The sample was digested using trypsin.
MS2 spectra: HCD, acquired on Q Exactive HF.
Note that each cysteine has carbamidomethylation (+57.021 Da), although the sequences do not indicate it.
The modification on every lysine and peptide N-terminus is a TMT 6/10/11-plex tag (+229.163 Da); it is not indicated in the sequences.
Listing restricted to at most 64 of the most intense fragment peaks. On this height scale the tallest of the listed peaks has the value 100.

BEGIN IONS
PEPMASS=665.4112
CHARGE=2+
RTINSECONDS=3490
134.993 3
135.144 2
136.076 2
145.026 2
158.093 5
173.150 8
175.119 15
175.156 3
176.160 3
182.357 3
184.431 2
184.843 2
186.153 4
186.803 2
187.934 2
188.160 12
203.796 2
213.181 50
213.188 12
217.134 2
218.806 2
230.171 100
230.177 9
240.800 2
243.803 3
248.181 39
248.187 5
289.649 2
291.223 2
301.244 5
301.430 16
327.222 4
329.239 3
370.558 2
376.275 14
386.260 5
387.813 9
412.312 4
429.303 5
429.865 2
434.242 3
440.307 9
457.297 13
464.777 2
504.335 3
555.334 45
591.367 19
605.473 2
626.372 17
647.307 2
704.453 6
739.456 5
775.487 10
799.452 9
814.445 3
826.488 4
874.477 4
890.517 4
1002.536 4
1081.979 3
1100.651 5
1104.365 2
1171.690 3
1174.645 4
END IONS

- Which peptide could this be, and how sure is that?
  1. PLDAISQK (confidence 0.99)

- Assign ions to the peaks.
  - 230.171: cleaved tag
- 327.222: b1
- 376.275: y1
- 412.312: a2
- 440.307: b2
- 504.335: y2
- 555.334: b3
- 591.367: y3
- 626.372: b4
- 704.453: y4
- 739.456: b5
- 775.487: y5
- 826.488: b6
- 890.517: y6

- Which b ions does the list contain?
  b1, b2, b3, b4, b5 and b6.

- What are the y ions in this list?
  y1, y2, y3, y4, y5 and y6.

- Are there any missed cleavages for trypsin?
  No.

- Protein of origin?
  Brefeldin A-inhibited guanine nucleotide-exchange protein 1 (Arfgef1, G3X9K3), residues 1558 to 1565.